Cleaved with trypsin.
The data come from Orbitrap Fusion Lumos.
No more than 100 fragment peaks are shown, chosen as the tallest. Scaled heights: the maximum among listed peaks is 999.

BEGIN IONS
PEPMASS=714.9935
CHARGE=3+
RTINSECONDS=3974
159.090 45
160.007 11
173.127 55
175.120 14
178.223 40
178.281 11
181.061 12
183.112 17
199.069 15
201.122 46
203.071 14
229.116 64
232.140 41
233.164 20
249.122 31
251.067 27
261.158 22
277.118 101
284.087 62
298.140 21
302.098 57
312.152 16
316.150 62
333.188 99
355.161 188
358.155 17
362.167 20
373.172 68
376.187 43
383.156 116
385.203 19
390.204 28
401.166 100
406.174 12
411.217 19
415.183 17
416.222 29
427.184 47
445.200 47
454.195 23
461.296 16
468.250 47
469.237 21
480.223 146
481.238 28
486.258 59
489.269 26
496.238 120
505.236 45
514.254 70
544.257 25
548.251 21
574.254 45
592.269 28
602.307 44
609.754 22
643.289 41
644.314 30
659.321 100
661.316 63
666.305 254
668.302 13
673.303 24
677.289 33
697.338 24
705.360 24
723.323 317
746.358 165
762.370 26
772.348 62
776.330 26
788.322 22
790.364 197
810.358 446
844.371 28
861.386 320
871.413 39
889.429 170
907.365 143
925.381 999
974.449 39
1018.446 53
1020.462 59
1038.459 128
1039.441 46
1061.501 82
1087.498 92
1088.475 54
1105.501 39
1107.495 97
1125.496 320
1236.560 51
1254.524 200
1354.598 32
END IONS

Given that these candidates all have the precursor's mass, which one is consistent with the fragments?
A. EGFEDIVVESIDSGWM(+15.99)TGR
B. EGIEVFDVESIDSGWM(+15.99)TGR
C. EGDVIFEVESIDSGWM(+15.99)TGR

C. Ion types: b and y; matched: 15 for A, 15 for B and 19 for C.

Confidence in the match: 0.99
Peak identities: {"175.120": "y1", "232.140": "y2", "333.188": "y3", "480.223": "y4", "666.305": "y5", "723.323": "y6", "362.167": "y6++", "810.358": "y7", "925.381": "y8", "1038.459": "y9", "1125.496": "y10", "1254.524": "y11", "302.098": "b3", "401.166": "b4", "514.254": "b5", "661.316": "b6", "790.364": "b7", "889.429": "b8", "1105.501": "b10", "416.222": "y4-CH4SO", "602.307": "y5-CH4SO", "659.321": "y6-CH4SO", "746.358": "y7-CH4SO", "861.386": "y8-CH4SO", "907.365": "y8-H2O", "454.195": "y8-H2O++", "1020.462": "y9-H2O", "1061.501": "y10-CH4SO", "1107.495": "y10-H2O", "668.302": "y12-H2O++", "284.087": "b3-H2O", "383.156": "b4-H2O", "496.238": "b5-H2O", "772.348": "b7-H2O", "871.413": "b8-H2O", "1087.498": "b10-H2O", "373.172": "a4", "486.258": "a5", "762.370": "a7", "173.127": "SI-CO internal", "183.112": "SI-H2O internal", "201.122": "SI internal", "229.116": "EV internal", "233.164": "IF-CO internal", "249.122": "FE-CO internal", "261.158": "IF internal", "277.118": "FE internal", "298.140": "VES-H2O internal", "316.150": "VES internal", "376.187": "FEV internal", "390.204": "IFE internal", "489.269": "VIFE internal", "159.090": "imm(W)"}